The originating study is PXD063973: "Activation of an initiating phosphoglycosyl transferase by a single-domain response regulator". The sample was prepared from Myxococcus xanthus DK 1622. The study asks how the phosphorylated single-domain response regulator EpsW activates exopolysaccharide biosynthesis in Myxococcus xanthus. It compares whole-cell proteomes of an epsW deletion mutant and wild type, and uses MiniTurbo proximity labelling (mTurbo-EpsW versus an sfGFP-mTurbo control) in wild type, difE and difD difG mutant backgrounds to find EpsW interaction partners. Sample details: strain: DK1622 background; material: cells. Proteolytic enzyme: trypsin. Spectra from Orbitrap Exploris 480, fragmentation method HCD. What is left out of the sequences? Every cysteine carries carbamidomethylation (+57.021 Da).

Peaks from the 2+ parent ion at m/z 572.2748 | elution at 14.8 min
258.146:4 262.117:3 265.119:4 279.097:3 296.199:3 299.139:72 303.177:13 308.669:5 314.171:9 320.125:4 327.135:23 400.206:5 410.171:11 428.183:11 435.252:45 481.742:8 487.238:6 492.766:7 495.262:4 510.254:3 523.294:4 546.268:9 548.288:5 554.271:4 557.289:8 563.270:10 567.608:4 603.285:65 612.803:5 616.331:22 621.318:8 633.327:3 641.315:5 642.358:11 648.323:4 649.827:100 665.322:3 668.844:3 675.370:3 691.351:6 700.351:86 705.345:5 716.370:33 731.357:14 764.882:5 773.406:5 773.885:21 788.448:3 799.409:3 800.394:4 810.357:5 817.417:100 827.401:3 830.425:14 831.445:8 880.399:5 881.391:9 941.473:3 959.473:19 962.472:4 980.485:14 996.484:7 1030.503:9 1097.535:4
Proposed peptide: YYTLGNQER
Assignment confidence: 98%
Other possibilities: n/a
Mods: none
Calculated mass: 1142.5356 Da
Precursor mass error: -0.5 ppm
Backbone bonds with an ion: 5 of 8
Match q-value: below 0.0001
Taxon: Myxococcus xanthus
Residues the ladder does not order: N6-R9
Identified fragments: y4-NH3++ (265.119), a2 (299.139), b2 (327.135), y7-H2O++ (400.206), b3-H2O (410.171), b3 (428.183), y8-H2O++ (481.742), y4 (546.268), parent-H2O++ (563.270), y5 (603.285), y6 (716.370), y7-H2O (799.409), y7-NH3 (800.394), y7 (817.417), y8-H2O (962.472), y8 (980.485)